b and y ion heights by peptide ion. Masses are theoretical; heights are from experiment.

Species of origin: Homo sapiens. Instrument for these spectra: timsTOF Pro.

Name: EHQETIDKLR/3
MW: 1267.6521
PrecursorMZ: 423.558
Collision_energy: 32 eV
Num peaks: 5
288.203 42 y2
416.298 100 y3
531.325 30 y4
625.258 47 b5
644.409 27 y5

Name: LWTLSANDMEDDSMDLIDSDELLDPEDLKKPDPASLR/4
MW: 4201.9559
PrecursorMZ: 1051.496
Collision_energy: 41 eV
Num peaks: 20
272.166 95 y5 2+
300.171 75 b2
401.218 59 b3
514.302 19 b4
543.325 68 y5
672.372 73 b6
733.404 17 y13 2+
755.405 63 y7
790.918 71 y14 2+
847.460 57 y15 2+
901.441 45 b8
904.002 70 y16 2+
968.523 69 y17 2+
1032.482 52 b9
1069.552 89 y19 2+
1124.679 24 y10
1127.066 100 y20 2+
1183.608 82 y21 2+
1297.663 51 y23 2+
1465.801 48 y13

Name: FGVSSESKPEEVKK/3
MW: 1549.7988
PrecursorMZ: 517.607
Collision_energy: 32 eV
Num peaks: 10
503.319 93 y4
580.812 94 y10 2+
624.328 86 y11 2+
632.361 46 y5
673.862 86 y12 2+
702.372 68 y13 2+
702.854 100 b13 2+
729.414 44 y6
944.541 88 y8
1073.584 36 y9

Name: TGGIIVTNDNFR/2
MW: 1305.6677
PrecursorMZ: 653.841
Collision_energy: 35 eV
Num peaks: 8
216.098 70 b3
329.182 100 b4
436.230 77 y3
551.257 64 y4
665.300 36 y5
766.348 75 y6
865.416 30 y7
978.500 65 y8

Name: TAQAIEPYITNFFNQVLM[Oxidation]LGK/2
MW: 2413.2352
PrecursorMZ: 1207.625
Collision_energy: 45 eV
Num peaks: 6
372.188 44 b4
485.272 66 b5
614.314 100 b6
987.515 45 b9
1065.576 41 y9
1349.674 50 b12

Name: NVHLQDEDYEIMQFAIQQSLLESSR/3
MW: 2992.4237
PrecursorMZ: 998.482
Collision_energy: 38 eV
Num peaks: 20
351.178 80 b3
460.246 31 y8 2+
478.226 38 y4
591.310 63 y5
592.320 63 b5
689.870 100 y12 2+
704.394 35 y6
791.426 51 y7
808.357 46 b13 2+
819.419 67 y14 2+
836.390 44 b7
881.891 66 b14 2+
917.409 98 b15 2+
919.484 68 y8
1047.543 48 y9
1145.526 86 b19 2+
1160.627 45 y10
1231.664 58 y11
1243.523 37 b10
1378.733 27 y12

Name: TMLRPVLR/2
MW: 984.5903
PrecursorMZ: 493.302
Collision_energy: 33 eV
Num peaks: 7
233.095 59 b2
346.180 37 b3
484.324 100 y4
502.281 35 b4
698.402 41 b6
753.509 44 y6
811.486 50 b7

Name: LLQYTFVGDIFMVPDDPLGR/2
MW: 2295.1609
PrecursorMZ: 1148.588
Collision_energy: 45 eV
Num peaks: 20
345.224 38 y3
355.234 32 b3
442.277 27 y4
518.297 41 b4
557.304 30 y5
619.345 24 b5
672.331 22 y6
766.413 51 b6
769.384 100 y7
865.482 42 b7
868.452 45 y8
999.493 29 y9
1037.530 35 b9
1146.561 51 y10
1150.614 30 b10
1259.645 24 y11
1297.683 51 b11
1428.723 30 b12
1431.694 33 y13
1527.792 14 b13

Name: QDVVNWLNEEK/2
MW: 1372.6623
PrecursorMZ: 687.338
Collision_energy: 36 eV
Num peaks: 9
244.093 71 b2
405.198 72 y3
519.241 76 y4
632.325 33 y5
742.352 9 b6
818.404 51 y6
932.447 100 y7
1031.516 68 y8
1130.584 49 y9

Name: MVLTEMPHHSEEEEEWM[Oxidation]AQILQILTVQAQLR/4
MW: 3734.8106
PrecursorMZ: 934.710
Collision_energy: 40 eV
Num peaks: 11
487.299 65 y4
585.354 86 y10 2+
815.473 58 y7
928.557 48 y8
1041.641 11 y9
1071.434 9 b17 2+
1106.953 61 b18 2+
1163.534 66 b10
1169.700 31 y10
1227.524 100 b20 2+
1284.066 60 b21 2+

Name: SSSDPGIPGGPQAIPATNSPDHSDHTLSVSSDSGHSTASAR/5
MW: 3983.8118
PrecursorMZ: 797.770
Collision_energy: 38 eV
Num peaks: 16
377.130 63 b4
437.212 61 y9 2+
494.726 79 y10 2+
531.205 58 b6
581.758 77 y12 2+
644.289 74 b7
731.350 56 y15 2+
786.385 45 y8
988.444 39 y10
1019.962 7 y20 2+
1151.533 55 b13
1162.508 65 y12
1169.518 49 y23 2+
1262.570 29 b26 2+
1312.582 100 y26 2+
1348.609 7 y14

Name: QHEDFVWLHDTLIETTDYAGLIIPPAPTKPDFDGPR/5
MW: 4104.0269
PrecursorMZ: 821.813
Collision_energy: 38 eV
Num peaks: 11
329.193 59 y3
565.285 89 y10 2+
654.294 39 b10 2+
697.857 78 y13 2+
754.399 100 y14 2+
761.360 66 b12 2+
867.483 42 y16 2+
882.423 54 b14 2+
895.994 51 y17 2+
931.512 56 y18 2+
1186.545 42 b20 2+